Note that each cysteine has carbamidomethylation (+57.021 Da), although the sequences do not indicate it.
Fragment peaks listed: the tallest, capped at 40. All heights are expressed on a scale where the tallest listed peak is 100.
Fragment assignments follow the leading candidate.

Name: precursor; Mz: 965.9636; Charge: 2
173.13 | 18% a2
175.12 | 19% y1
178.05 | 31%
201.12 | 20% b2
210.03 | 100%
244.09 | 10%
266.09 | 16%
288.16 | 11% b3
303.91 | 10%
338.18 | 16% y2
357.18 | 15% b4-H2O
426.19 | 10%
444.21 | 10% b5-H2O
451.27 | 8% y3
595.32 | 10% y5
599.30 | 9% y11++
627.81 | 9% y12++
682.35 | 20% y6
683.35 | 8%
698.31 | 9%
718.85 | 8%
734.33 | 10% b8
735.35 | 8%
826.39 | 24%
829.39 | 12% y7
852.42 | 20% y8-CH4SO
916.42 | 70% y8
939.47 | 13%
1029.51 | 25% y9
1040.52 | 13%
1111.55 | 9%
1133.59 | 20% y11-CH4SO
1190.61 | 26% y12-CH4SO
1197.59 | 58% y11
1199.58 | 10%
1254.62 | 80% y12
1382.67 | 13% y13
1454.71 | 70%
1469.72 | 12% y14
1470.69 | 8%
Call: SLSSSSQGPALSM[Oxidation]SGSLYR - 0.99
Calculated monoisotopic mass: 1929.9102 Da
Error: +1.3 ppm
Share of listed intensity explained: 59%
Cleavages seen: 14 of 18
Taxon: Mus musculus
Measured neutral mass: 1929.913 Da
Order taken from the database: S1-L2, P9-A10, G15-S16

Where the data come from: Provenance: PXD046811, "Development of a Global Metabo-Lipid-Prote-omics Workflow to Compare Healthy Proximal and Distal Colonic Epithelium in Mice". The biological material was derived from Mus musculus. Sample conditions: genotype: wild type; health: healthy. The protease used was trypsin. Tandem mass spectra were obtained on Q Exactive HF-X by means of HCD fragmentation.